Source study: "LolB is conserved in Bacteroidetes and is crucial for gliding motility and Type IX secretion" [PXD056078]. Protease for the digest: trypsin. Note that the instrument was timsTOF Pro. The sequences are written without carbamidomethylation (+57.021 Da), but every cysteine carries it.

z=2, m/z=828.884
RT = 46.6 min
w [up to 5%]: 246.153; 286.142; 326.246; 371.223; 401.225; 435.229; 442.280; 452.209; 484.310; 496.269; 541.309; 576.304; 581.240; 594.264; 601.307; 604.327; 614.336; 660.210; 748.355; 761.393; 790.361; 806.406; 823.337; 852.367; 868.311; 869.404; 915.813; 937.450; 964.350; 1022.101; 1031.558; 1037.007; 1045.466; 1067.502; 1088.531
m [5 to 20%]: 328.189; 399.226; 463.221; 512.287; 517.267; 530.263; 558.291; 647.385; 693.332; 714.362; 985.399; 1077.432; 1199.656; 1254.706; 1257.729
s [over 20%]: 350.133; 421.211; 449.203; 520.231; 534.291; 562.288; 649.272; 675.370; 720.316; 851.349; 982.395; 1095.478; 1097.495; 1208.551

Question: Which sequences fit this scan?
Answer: {"YADVILMMAECNAR": "99%"}

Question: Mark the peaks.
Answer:
246.153	y2
520.231	y4
649.272	y5
720.316	y6
851.349	y7
982.395	y8
1095.478	y9
1208.551	y10
350.133	b3
449.203	b4
562.288	b5
675.370	b6
806.406	b7
937.450	b8
421.211	a4
534.291	a5
286.142	internal ADV
326.246	internal VIL
328.189	internal DVI
399.226	internal ADVI

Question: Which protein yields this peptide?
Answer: Starch-binding associating with outer membrane (SAMN05444388_101739, A0A1M5H851), residues 397 to 410 (other genes whose proteins hold it: 1).

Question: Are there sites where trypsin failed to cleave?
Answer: No.